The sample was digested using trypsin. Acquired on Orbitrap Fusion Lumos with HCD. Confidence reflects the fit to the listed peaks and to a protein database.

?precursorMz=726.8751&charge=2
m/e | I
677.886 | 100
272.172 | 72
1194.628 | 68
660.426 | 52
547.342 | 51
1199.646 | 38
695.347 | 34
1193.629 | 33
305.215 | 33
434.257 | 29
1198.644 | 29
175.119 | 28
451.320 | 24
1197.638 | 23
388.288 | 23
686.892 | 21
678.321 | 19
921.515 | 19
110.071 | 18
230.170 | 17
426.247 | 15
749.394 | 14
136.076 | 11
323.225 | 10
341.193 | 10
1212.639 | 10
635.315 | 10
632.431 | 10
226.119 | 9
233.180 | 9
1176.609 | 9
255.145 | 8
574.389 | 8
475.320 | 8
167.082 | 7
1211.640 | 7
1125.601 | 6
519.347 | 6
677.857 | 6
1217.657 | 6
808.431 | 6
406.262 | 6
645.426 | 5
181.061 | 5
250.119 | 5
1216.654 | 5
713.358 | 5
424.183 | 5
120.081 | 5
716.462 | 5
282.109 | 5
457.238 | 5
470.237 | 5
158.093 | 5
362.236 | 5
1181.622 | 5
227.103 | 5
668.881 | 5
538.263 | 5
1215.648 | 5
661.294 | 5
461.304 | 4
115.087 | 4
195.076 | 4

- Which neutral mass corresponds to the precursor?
  First m/z − 1.00728, then × 2: 1451.736 Da.

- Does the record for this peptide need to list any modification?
  Yes, it has a TMTpro tag on the N-terminus and phosphorylation on S7.

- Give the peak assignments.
  175.119 is y1, 272.172 is y2, 434.257 is b1, 547.342 is b2, 660.426 is b3, 158.093 is y1-NH3, 255.145 is y2-NH3, 341.193 is y3-H3PO4, 470.237 is y4-H3PO4, 695.347 is y6-H3PO4, 808.431 is y7-H3PO4, 921.515 is y8-H3PO4, 406.262 is a1, 519.347 is a2, 632.431 is a3, 677.886 is parent-H3PO4 2+, 226.119 is internal PQ, 305.215 is cleaved tag

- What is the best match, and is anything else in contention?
  #1 [TMTpro]-ELIPQES[Phospho]PR, 0.99

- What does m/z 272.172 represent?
  The ion y2 gives the peak at m/z 272.172; it corresponds to the last 2 residues (PR), charge 1+.

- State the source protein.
  Splicing factor ESS-2 homolog (ESS2, Q96DF8), residues 286 to 294.

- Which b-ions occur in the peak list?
  b1, b2 and b3.